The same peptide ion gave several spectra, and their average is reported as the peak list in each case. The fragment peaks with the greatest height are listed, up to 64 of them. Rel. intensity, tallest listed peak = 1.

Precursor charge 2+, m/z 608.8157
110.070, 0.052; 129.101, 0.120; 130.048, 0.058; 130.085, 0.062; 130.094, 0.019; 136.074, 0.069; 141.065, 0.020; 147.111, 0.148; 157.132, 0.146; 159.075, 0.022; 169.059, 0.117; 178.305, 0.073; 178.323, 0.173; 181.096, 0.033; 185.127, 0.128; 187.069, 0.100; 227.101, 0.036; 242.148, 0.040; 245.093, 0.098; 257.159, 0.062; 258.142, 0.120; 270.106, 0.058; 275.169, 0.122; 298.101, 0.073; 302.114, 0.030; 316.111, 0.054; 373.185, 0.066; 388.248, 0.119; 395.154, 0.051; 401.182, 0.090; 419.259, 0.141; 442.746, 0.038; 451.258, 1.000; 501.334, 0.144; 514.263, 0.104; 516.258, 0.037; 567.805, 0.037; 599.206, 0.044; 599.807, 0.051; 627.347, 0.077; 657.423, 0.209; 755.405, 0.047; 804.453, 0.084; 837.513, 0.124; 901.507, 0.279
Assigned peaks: y1 +K (147.111) | y2 +Q (275.169) | y3 +I (388.248) | y4 +I (501.334) | y6 +GV (657.423) | y7 +M(ox) (804.453) | y8 +P (901.507) | y8^2+ (451.258) | b2 +EG (187.069) | b3 +E (316.111) | y1-H2O (129.101) | y1-NH3 (130.085) | y2-H2O (257.159) | y2-NH3 (258.142) | y8-CH4SO (837.513) | y8-CH4SO^2+ (419.259) | y8-NH3^2+ (442.746) | b2-H2O (169.059) | b3-H2O (298.101) | b4-H2O (395.154) | b6-H2O (599.206) | a2 (159.075) | p-H2O^2+ (599.807) | internal EP (227.101) | internal IQ (242.148) | internal PM(ox) (245.093) | internal PM(ox)G (302.114) | internal PM(ox)GV (401.182) | internal PM(ox)GVI (514.263) | internal PM(ox)GVII (627.347)
Leading candidate: EGEPM(ox)GVIIQK
Estimated confidence: 99%
Monoisotopic mass: 1215.6169 Da | Intensity explained: 79% | Organism: Escherichia coli | Residues whose order the peaks leave open: E1-G2, G6-V7

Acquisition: Organism(s): Escherichia coli. Fragmented using HCD.